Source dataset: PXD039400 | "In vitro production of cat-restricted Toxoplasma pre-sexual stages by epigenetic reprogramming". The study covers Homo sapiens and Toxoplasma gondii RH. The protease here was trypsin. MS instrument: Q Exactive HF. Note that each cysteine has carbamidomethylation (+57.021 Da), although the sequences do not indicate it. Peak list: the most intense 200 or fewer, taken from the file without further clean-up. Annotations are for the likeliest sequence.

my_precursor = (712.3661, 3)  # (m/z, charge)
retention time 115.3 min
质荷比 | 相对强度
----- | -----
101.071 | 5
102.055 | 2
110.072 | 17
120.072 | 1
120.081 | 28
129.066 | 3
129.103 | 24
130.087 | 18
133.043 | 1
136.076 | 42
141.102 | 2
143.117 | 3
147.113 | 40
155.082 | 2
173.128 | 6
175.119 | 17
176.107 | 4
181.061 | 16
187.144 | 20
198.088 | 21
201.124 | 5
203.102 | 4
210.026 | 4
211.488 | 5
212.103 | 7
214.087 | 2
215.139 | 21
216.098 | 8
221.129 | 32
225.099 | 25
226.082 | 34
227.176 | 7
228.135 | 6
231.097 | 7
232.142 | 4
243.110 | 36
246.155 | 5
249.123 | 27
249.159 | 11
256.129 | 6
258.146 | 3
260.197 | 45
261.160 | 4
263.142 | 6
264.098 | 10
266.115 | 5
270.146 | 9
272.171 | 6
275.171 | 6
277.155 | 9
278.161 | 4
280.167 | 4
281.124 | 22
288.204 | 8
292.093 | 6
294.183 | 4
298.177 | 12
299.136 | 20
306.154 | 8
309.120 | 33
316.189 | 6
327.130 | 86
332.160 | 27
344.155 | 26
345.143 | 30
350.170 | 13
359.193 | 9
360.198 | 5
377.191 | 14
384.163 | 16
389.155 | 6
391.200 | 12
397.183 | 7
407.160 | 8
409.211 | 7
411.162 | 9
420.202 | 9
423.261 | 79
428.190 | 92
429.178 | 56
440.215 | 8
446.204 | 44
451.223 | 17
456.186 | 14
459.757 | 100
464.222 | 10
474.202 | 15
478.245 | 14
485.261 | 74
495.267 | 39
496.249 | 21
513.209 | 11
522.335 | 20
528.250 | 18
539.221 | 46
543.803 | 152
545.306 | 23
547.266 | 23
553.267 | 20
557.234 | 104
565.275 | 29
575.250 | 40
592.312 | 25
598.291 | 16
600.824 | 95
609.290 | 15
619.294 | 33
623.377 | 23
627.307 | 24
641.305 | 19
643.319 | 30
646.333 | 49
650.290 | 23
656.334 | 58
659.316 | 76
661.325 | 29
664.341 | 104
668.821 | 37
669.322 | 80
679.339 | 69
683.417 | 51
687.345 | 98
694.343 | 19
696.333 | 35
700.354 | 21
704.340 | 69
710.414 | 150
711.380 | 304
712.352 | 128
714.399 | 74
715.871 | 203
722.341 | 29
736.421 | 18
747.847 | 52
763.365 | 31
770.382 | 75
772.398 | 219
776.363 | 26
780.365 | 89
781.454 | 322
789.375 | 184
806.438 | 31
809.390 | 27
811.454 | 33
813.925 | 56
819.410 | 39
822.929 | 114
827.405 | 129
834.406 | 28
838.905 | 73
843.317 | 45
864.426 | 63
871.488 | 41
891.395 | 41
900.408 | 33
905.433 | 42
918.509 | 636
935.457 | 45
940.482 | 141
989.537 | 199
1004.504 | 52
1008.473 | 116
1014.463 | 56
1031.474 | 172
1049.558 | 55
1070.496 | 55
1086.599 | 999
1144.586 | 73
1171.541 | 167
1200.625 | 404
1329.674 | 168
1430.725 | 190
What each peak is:
147.11  y1
260.20  y2
423.26  y3
522.34  y4
623.38  y5
710.41  y6
781.45  y7
918.51  y8
459.76  y8++
989.54  y9
495.27  y9++
1086.60  y10
543.80  y10++
1200.63  y11
600.82  y11++
1329.67  y12
1430.73  y13
715.87  y13++
772.40  y14++
822.93  y15++
243.11  b2
344.16  b3
935.46  b8
129.10  y1-H2O
130.09  y1-NH3
592.31  y11-NH3++
656.33  y12-H2O++
813.93  y15-H2O++
225.10  b2-H2O
226.08  b2-NH3
327.13  b3-NH3
474.20  b4-NH3
575.25  b5-NH3
687.35  b6-H2O
789.38  b7-NH3
1031.47  b9-H2O
668.82  b12-H2O++
669.32  b12-NH3++
704.34  b13-H2O++
747.85  b14-H2O++
101.07  a1
173.13  int(TV-CO)
187.14  int(TL-CO)
198.09  int(NT-H2O)
201.12  int(TV)
203.10  int(TE-CO)
212.10  int(NP)
215.14  int(TL)
216.10  int(NT)
221.13  int(TF-CO)
231.10  int(TE)
249.12  int(TF)
249.16  int(YL-CO)
263.14  int(VY)
277.16  int(YL)
298.18  int(TLT-H2O)
316.19  int(TLT)
332.16  int(TFT-H2O)
345.14  int(TEN)
350.17  int(TFT)
359.19  int(ASTV)
377.19  int(PAHA)
397.18  int(HAST)
420.20  int(NPAH)
451.22  int(STVY)
565.28  int(PAHAST)
102.06  imm(E)
110.07  imm(H)
120.08  imm(F)
136.08  imm(Y)
278.16  int(YL) 13C
Matches: {"QNTFTLTENPAHASTVYLK": 0.99}
PTMs: none
Molecular formula: C95H147N25O31
Calculated mass: 2134.0695 Da
Precursor error: +3.3 ppm
Backbone bonds with an ion: 17 of 18
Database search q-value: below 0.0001
Precursor neutral mass: 2134.076 Da
Order taken from the database: Q1-N2